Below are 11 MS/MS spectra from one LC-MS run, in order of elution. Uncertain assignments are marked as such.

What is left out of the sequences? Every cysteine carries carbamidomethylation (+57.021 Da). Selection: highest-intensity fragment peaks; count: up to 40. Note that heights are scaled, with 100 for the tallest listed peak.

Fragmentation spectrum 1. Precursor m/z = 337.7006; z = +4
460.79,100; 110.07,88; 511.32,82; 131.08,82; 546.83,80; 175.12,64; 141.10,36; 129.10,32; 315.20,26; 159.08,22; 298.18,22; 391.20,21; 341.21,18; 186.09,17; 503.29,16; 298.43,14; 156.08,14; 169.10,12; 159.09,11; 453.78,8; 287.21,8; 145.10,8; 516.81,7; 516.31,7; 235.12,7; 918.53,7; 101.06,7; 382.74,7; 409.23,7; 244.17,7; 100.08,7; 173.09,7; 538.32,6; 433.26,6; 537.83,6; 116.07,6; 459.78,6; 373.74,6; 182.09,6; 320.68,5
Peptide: unassigned

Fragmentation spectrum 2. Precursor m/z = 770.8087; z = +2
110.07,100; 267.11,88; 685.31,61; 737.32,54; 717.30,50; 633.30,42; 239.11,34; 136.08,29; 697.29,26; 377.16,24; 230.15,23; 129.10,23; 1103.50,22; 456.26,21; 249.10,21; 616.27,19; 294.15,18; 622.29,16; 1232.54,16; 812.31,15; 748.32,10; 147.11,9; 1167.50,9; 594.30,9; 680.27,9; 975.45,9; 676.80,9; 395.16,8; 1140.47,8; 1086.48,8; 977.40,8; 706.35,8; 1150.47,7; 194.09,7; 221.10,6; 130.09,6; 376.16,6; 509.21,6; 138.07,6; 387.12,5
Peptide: unassigned

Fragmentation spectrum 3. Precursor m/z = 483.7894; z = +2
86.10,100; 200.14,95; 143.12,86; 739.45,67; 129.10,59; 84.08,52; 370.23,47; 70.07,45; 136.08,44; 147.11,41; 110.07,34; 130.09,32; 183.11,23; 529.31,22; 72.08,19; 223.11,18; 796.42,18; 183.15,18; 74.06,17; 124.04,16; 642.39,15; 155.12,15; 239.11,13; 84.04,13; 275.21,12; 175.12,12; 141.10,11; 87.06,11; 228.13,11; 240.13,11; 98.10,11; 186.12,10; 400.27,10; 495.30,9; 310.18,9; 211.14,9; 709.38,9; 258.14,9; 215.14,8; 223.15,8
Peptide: NLPIEKPR [85%] or other [15%]
Peak assignments: P immonium at 70.07; E-H2O immonium at 84.04; K-NH3 immonium at 84.08; L/I immonium at 86.10; a1 at 87.06; y1 at 175.12; internal LP-CO at 183.15; a2 at 200.14; internal LP at 211.14; b2 at 228.13; internal EK-H2O at 240.13; internal EK at 258.14; y6++ at 370.23; y3 at 400.27; y4 at 529.31; y5 at 642.39; y6 at 739.45

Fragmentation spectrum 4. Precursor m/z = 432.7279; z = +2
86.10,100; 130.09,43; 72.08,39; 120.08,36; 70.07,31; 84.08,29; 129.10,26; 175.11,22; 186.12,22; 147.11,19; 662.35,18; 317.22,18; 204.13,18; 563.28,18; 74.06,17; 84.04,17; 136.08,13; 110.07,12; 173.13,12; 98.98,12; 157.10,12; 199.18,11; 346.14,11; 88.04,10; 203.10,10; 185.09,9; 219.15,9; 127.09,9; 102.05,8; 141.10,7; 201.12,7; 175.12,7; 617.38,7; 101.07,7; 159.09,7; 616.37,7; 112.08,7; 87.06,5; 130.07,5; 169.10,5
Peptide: TTVMDLGK [90%]
Peak assignments: V immonium at 72.08; a1 at 74.06; K-NH3 immonium at 84.08; L/I immonium at 86.10; D immonium at 88.04; y1-H2O at 129.10; y1-NH3 at 130.09; y1 at 147.11; internal TV-CO at 173.13; a2 at 175.11; b2-H2O at 185.09; y2-H2O at 186.12; internal TV at 201.12; b2 at 203.10; y2 at 204.13; y3 at 317.22; internal VMD at 346.14; y5 at 563.28; y6 at 662.35

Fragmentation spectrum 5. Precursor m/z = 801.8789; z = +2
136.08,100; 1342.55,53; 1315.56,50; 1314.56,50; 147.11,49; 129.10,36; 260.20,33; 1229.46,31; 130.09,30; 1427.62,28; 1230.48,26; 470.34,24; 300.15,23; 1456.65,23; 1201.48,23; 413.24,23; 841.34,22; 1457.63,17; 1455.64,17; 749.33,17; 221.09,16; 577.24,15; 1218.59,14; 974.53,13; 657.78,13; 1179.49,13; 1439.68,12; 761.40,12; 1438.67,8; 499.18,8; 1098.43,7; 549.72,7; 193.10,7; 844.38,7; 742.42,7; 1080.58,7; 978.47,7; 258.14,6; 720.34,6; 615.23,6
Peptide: no peptide assigned

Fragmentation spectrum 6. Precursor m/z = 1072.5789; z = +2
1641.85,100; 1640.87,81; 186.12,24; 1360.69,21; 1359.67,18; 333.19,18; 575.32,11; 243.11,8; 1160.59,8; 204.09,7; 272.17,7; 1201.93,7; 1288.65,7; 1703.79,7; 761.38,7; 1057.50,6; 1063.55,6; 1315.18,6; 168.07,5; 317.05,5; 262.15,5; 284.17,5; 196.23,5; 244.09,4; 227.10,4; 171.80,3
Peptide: not identified

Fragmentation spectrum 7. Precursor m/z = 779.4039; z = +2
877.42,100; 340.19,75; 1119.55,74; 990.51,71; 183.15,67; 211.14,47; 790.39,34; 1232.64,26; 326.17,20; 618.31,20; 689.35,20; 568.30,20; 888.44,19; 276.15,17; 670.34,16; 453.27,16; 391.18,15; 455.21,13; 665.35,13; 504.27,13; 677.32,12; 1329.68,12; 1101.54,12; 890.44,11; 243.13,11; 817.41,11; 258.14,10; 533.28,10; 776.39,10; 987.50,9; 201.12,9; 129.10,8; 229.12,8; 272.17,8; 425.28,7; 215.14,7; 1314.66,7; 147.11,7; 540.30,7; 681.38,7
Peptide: no peptide assigned
Part of the spectrum fits: KGSEGFAVNLCCGEDDDCDVAFHFNPR (4+), giving y2 at 272.17; y4 at 533.28; y5 at 670.34; b7 at 677.32; b8 at 776.39; y6 at 817.41; y7 at 888.44; b9 at 890.44

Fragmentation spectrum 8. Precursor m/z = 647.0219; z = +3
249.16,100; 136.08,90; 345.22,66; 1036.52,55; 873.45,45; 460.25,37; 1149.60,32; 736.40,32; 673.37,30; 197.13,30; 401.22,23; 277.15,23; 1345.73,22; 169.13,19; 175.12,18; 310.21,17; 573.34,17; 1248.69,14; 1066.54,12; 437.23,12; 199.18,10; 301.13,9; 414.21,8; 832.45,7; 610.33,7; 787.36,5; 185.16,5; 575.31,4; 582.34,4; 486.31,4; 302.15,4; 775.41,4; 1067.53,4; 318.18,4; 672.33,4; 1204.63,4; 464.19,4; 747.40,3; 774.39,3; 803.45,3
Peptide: none found

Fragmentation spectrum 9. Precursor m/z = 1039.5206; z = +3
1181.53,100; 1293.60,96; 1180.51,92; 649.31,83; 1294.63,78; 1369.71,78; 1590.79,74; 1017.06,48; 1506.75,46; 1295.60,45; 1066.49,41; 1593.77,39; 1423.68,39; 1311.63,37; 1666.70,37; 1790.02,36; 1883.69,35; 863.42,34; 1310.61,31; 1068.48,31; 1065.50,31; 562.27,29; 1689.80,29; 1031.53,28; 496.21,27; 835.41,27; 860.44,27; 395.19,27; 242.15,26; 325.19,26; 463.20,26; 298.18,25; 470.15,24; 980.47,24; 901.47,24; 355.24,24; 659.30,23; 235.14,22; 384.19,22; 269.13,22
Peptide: none found

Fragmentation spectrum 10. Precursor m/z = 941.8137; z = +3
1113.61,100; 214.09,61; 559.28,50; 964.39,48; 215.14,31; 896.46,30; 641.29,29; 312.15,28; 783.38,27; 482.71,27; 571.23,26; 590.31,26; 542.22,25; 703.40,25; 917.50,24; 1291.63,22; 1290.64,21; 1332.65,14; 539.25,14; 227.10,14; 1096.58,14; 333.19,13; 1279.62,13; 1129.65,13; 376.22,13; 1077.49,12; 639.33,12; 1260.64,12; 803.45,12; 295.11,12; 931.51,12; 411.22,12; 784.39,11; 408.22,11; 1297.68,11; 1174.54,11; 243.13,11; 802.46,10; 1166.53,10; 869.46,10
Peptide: EIFDSEIQKELLVLEEQEGSVNFK [90%]
Peak assignments: a2 at 215.14; b2 at 243.13; y3 at 408.22; y16++ at 931.51; y10 at 1166.53; y11 at 1279.62; b11 at 1332.65

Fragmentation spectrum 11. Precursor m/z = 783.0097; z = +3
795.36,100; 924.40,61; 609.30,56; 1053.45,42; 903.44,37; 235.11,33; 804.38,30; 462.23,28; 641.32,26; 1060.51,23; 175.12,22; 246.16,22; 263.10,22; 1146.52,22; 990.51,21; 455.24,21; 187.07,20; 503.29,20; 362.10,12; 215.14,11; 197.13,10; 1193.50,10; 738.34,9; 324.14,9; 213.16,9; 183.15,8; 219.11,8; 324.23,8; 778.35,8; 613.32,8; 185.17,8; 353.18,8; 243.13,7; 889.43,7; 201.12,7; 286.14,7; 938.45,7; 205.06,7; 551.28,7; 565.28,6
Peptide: none found

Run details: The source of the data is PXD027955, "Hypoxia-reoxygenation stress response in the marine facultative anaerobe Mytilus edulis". The sample was taken from Mytilus edulis. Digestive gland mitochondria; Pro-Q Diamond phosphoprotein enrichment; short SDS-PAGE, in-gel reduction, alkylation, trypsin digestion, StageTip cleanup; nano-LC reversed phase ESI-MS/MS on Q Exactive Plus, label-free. Conditions of this sample: material: digestive gland mitochondria; extract: phosphoprotein enrichment; treatment: hypoxia-reoxygenation (10 min anoxia, 15 min reoxygenation). Enzyme: trypsin.